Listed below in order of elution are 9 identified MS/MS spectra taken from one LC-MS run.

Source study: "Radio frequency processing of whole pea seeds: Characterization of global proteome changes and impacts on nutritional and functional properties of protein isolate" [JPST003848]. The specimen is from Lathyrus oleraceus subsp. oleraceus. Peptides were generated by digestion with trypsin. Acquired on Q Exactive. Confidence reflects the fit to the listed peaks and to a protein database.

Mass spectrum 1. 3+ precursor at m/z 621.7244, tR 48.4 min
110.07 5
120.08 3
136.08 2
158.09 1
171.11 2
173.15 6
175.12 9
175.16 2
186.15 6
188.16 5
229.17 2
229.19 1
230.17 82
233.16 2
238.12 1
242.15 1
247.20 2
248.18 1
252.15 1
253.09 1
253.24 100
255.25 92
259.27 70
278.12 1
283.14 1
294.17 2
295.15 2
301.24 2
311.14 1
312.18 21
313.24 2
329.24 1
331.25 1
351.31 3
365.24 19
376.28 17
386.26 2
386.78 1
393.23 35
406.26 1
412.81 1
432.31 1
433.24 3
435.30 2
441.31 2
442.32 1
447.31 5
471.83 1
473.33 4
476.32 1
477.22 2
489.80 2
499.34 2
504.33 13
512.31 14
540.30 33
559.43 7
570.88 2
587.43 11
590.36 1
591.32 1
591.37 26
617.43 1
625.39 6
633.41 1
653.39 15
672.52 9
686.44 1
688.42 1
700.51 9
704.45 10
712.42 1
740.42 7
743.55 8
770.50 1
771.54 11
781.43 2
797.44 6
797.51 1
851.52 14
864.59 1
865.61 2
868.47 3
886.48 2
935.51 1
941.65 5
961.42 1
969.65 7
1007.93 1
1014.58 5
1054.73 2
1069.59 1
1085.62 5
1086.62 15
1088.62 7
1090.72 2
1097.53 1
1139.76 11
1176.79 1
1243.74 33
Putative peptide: [TMT6plex]-K[TMT6plex]LAPTIGIAIDHR, 90%
Fragment ions: immonium H (110.07); y1-NH3 (158.09); y1 (175.12); intact tag (230.17); y2-H2O (294.17); y2-NH3 (295.15); y2 (312.18); b5-H2O^2+ (476.32); a1 (559.43); b1 (587.43); a2 (672.52); b2 (700.51); a3 (743.55); b3 (771.54); y7 (781.43); a5 (941.65); b5 (969.65); b7 (1139.76)

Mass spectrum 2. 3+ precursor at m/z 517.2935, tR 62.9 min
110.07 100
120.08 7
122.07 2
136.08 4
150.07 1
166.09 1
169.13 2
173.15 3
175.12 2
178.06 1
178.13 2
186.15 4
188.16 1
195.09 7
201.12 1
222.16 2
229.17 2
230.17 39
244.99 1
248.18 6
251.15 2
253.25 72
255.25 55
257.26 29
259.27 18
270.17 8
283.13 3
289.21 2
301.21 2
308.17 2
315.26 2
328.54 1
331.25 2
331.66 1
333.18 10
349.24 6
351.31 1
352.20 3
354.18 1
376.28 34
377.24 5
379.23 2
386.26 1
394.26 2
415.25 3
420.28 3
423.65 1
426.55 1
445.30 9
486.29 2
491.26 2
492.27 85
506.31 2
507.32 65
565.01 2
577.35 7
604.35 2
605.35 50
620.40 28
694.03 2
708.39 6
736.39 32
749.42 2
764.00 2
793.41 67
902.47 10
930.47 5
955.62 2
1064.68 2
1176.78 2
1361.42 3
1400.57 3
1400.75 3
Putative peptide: [TMT6plex]-FDLMGHIMK[TMT6plex], 99%
Fragment ions: immonium H (110.07); immonium F (120.08); internal-GH (195.09); intact tag (230.17); internal-HI (251.15); internal-GHI (308.17); a1 (349.24); y1 (376.28); b1 (377.24); y4^2+ (379.23); b2 (492.27); y2 (507.32); a3 (577.35); b3 (605.35); y3 (620.40); a4 (708.39); b4 (736.39); b5 (793.41); a6 (902.47); b6 (930.47)

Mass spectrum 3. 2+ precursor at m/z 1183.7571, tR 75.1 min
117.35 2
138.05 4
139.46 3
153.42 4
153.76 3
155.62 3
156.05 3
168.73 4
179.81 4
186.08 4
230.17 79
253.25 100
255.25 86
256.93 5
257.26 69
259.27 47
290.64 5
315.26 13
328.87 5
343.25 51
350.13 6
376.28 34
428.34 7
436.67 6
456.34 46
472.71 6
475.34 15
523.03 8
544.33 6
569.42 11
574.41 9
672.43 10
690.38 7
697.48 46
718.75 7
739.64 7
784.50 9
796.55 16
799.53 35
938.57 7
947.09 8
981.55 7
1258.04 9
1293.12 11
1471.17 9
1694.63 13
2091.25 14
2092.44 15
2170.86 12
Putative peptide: [TMT6plex]-LILQVIDK[TMT6plex]ADGPAVVK[TMT6plex], 99%
Fragment ions: intact tag (230.17); a1 (315.26); b1 (343.25); y1 (376.28); a2 (428.34); b2 (456.34); y2 (475.34); internal-DK[TMT6plex]A (544.33); b3 (569.42); y3 (574.41); b4 (697.48); b10^2+ (784.50); b5 (796.55); y6 (799.53)

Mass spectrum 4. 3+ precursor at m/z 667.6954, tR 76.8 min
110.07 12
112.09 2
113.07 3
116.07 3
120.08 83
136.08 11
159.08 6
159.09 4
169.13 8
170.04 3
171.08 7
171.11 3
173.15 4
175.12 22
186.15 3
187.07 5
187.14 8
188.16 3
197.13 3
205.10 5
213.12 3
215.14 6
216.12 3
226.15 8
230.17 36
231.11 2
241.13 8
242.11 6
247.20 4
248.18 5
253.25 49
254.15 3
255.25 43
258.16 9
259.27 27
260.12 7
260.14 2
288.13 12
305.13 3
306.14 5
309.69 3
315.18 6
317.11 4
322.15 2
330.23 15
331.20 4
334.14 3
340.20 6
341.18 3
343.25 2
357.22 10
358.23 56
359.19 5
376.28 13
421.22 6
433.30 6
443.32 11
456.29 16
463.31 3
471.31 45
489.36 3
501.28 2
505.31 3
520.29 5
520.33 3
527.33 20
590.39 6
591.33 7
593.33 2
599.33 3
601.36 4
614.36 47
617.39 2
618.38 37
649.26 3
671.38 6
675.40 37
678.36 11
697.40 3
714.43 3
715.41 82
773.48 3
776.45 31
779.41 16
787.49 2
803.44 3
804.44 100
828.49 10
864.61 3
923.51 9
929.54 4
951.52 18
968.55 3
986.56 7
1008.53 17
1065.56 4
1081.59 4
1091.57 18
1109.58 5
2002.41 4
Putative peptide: [TMT6plex]-QIFGEFGTITSAVVM[Oxidation]R, 99%
Fragment ions: immonium R-NH3 (112.09); immonium F (120.08); internal-GT (159.08); internal-AV (171.11); y1 (175.12); internal-GE (187.07); internal-TI-CO (187.14); internal-TI-H2O (197.13); internal-FG (205.10); internal-TI (215.14); intact tag (230.17); internal-TSA-H2O (242.11); y2-CH4SO (258.16); internal-TSA (260.12); internal-FGT-H2O (288.13); y2-NH3 (305.13); internal-FGT (306.14); y2 (322.15); a1 (330.23); internal-FGE (334.14); y3-CH4SO (357.22); b1 (358.23); internal-TSAV (359.19); y3 (421.22); a2 (443.32); y4-CH4SO (456.29); b2 (471.31); y4 (520.29); y5-CH4SO (527.33); a3 (590.39); y5 (591.33); b3-NH3 (601.36); y6-CH4SO (614.36); b3 (618.38); b4 (675.40); y6 (678.36); y7-CH4SO (715.41); a5 (776.45); y7 (779.41); b5 (804.44); y8-CH4SO (828.49); a6 (923.51); y9-CH4SO (929.54); b6 (951.52); y10-CH4SO (986.56); b7 (1008.53); a8 (1081.59); b8-H2O (1091.57); b8 (1109.58)

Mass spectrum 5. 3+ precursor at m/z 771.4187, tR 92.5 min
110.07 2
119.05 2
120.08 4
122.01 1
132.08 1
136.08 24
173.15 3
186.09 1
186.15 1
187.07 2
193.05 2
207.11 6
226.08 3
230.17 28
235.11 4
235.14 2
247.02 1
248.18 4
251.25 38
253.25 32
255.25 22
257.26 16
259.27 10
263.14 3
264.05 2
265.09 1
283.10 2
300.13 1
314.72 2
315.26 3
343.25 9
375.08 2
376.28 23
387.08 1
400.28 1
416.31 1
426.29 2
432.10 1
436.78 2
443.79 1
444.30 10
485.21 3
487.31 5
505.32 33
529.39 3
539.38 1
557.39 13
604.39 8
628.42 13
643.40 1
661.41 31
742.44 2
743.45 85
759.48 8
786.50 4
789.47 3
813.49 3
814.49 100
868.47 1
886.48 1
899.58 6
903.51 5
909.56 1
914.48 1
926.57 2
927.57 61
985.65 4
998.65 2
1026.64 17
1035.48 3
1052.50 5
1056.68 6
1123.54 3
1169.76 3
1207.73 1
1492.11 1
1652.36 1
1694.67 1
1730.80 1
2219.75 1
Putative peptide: [+229.1629]-LTLADALVYAC[+45.9877]NQGVEK[+229.1629], 90%
Fragment ions: immonium Y (136.08); internal-QG (186.09); internal-AD (187.07); internal-YA-CO (207.11); intact tag (230.17); internal-YA (235.11); internal-VY-CO (235.14); internal-VY (263.14); internal-C[+45.9877]N (264.05); internal-NQG (300.13); a1 (315.26); b1 (343.25); y1 (376.28); a2 (416.31); b2-H2O (426.29); b2 (444.30); y2-H2O (487.31); y2 (505.32); a3 (529.39); b3-H2O (539.38); b3 (557.39); y3 (604.39); b4 (628.42); y4-H2O (643.40); y4 (661.41); b5 (743.45); a6 (786.50); y5 (789.47); b6 (814.49); y6-NH3 (886.48); a7 (899.58); y6 (903.51); b7-H2O (909.56); b7 (927.57); a8 (998.65); b8 (1026.64); y7-NH3 (1035.48); y7 (1052.50); y8 (1123.54)

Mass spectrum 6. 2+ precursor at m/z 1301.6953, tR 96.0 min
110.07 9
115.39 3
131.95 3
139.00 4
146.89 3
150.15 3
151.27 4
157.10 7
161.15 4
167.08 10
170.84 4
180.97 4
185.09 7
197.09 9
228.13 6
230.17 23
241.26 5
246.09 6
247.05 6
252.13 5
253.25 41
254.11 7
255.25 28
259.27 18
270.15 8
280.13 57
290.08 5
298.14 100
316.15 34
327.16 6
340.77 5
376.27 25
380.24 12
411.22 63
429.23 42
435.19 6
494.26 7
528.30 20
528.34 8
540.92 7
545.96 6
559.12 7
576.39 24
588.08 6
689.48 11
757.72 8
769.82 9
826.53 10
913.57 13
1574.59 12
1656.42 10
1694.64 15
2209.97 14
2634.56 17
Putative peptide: [Acetyl]-ATTLVSSAGGMLAMLNESHLSLK[TMT6plex], 90%
Fragment ions: immonium H (110.07); b2-H2O (197.09); internal-LN (228.13); intact tag (230.17); internal-GGM (246.09); b3-H2O (298.14); b3 (316.15); y1 (376.27); b4-H2O (411.22); b4 (429.23); b5 (528.30); y3 (576.39); y4 (689.48); y5 (826.53); y6 (913.57)

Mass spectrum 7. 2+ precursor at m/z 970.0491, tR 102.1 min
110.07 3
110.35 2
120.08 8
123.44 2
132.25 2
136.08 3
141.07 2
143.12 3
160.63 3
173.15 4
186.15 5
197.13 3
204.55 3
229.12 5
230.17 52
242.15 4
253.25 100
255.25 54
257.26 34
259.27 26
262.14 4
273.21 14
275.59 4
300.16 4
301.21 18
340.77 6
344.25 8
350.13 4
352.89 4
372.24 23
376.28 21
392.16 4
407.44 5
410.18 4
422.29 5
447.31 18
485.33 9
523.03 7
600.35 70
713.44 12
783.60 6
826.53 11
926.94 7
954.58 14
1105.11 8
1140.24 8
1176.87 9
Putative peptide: [+229.1629]-AAIDILQLC[+45.9877]FEAK[+229.1629], 90%
Fragment ions: immonium F (120.08); intact tag (230.17); a1 (273.21); internal-AID (300.16); b1 (301.21); a2 (344.25); b2 (372.24); y1 (376.28); y2 (447.31); b3 (485.33); b4 (600.35); b5 (713.44); b6 (826.53); b7 (954.58)

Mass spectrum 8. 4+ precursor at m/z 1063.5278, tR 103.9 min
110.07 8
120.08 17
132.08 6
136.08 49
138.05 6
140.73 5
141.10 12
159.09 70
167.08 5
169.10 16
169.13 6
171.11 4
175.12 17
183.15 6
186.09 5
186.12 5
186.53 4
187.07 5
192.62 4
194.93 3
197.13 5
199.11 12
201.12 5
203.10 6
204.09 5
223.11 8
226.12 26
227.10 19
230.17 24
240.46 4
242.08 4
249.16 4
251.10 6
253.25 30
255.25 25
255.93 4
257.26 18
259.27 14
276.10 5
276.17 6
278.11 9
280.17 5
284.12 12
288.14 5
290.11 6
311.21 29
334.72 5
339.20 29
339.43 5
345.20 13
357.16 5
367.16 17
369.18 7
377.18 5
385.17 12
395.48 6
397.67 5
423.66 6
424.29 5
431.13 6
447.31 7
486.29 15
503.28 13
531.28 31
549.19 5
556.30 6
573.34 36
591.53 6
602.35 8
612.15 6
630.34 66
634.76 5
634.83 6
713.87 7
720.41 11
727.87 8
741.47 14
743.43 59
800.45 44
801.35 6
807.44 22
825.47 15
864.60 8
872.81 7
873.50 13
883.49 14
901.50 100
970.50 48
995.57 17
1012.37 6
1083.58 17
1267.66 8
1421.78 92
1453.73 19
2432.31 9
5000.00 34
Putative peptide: [TMT6plex]-DWVLGTPEGTWVSMGVYSDGSYNVPAGLIYSFPVTTR, 90%
Fragment ions: immonium F (120.08); immonium Y (136.08); internal-PA-CO (141.10); immonium W (159.09); internal-PA (169.10); internal-VP-CO (169.13); internal-LG (171.11); y1 (175.12); internal-EG (187.07); internal-VP (197.13); internal-TP (199.11); internal-VT (201.12); internal-TT (203.10); internal-YS-CO (223.11); internal-PAG (226.12); internal-PE (227.10); intact tag (230.17); internal-YS (251.10); internal-SMG (276.10); y2 (276.17); internal-YN (278.11); internal-PEG (284.12); internal-MGV (288.14); internal-PAGL (339.20); b1 (345.20); internal-YNV (377.18); internal-GTPE (385.17); a2 (503.28); b2 (531.28); y5-NH3 (556.30); y5 (573.34); a3 (602.35); b3 (630.34); y6 (720.41); b4 (743.43); b5 (800.45); y7 (807.44); a6 (873.50); b6-H2O (883.49); b6 (901.50); y8 (970.50); y9 (1083.58); b10-H2O (1267.66); y13 (1421.78); b11-H2O (1453.73)

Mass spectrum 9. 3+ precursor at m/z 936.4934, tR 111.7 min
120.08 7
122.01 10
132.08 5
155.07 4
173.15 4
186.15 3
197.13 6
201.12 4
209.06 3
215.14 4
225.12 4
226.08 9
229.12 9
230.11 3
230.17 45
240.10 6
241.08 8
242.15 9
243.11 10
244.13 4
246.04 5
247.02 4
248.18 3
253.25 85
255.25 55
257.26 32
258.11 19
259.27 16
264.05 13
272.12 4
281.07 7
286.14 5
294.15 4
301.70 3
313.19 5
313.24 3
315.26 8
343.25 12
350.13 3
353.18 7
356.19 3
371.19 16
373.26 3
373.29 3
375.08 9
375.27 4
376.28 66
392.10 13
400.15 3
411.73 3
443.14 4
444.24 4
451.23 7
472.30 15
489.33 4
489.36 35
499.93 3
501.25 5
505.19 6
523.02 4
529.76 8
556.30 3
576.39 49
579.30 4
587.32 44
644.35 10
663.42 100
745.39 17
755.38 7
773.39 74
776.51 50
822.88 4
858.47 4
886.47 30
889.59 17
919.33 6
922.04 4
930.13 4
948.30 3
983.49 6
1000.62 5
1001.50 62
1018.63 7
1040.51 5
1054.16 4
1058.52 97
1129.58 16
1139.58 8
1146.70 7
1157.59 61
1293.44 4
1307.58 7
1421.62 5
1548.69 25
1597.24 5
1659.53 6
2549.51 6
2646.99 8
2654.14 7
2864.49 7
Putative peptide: [+229.1629]-LEDGELDGVC[+45.9877]NQLQELISSLK[+229.1629], 90%
Fragment ions: internal-IS (201.12); internal-LD (229.12); internal-QE-CO (230.11); intact tag (230.17); internal-QE-H2O (240.10); internal-QL (242.15); internal-NQ (243.11); internal-QE (258.11); internal-C[+45.9877]N (264.05); internal-DGV (272.12); internal-LDG (286.14); a1 (315.26); b1 (343.25); internal-LQE-H2O (353.18); internal-NQL (356.19); internal-LQE (371.19); y1 (376.28); internal-C[+45.9877]NQ (392.10); b2 (472.30); y2 (489.36); internal-C[+45.9877]NQL (505.19); y3 (576.39); b3 (587.32); b4 (644.35); y4 (663.42); a5 (745.39); b5-H2O (755.38); b5 (773.39); y5 (776.51); a6 (858.47); b6 (886.47); y6 (889.59); b7-H2O (983.49); y7-H2O (1000.62); b7 (1001.50); y7 (1018.63); b8-H2O (1040.51); b8 (1058.52); b9-H2O (1139.58); y8 (1146.70); b9 (1157.59); b12 (1548.69)